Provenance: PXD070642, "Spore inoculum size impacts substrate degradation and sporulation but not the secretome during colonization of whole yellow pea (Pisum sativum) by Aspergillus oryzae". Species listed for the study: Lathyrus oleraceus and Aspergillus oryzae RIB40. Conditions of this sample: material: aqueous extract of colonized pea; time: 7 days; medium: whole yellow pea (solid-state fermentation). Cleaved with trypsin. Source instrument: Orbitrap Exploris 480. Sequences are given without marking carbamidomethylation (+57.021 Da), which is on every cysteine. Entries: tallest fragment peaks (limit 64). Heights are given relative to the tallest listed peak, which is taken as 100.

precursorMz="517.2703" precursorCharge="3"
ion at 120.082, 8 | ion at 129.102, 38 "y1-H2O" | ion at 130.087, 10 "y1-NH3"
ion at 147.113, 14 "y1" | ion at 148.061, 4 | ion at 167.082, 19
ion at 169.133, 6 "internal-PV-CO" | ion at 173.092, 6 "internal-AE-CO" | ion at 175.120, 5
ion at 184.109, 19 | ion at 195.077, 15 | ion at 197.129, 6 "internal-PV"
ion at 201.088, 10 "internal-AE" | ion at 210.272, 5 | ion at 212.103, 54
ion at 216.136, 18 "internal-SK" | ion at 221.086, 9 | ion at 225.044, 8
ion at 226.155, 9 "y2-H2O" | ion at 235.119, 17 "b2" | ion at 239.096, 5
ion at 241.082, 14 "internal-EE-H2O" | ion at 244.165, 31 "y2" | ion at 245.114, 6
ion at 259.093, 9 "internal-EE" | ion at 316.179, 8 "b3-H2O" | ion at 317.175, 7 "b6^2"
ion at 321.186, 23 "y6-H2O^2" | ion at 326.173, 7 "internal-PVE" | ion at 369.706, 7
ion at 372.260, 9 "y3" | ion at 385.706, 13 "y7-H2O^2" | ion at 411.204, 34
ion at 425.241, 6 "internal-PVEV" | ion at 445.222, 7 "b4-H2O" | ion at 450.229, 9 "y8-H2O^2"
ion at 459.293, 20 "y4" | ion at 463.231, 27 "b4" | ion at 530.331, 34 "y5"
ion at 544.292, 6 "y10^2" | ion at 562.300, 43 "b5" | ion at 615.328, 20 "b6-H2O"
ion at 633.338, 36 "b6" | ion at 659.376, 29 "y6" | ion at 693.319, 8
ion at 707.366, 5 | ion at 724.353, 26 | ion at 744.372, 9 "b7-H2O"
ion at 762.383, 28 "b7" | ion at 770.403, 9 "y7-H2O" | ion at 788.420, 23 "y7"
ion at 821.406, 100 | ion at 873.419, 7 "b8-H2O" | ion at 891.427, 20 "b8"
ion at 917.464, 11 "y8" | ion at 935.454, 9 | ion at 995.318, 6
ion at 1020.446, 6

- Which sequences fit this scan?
  HPVEVAEEEASKPK (confidence 90%)